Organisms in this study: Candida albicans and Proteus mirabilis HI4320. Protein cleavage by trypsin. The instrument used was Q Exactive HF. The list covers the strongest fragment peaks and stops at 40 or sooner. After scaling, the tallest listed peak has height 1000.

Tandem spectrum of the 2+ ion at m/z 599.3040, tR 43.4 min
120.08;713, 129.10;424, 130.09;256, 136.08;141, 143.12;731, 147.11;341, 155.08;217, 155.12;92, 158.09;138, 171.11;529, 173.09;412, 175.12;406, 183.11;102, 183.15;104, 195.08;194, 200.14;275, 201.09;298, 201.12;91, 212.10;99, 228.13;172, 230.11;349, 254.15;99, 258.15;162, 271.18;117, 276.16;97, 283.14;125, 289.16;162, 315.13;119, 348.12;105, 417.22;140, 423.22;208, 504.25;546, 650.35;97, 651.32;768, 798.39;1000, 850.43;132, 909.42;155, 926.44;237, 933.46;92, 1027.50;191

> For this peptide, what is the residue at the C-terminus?
It is arginine (R).

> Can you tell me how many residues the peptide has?
11 residues.

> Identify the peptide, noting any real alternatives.
VATQFFSQGGR (prob. 0.99)

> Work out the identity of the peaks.
- y7, 798.39
- y6, 651.32
- a2, 143.12
- imm. F, 120.08
- y5, 504.25
- b2, 171.11
- int. AT, 173.09
- y1, 175.12
- int. TQ, 230.11
- y8, 926.44
- int. AT-H2O, 155.08
- y9, 1027.50
- y3, 289.16
- y8-NH3, 909.42
- y4, 417.22
- y1-NH3, 158.09
- b3-H2O, 254.15
- int. TQ-H2O, 212.10
Probably co-isolated: AEM(+15.99)AENLFEK, charge 2, m/z 599.28; its peaks: y1 147.11, b2 201.09, y2 276.16, b3 348.12, y3 423.22, y5 650.35, y7 850.43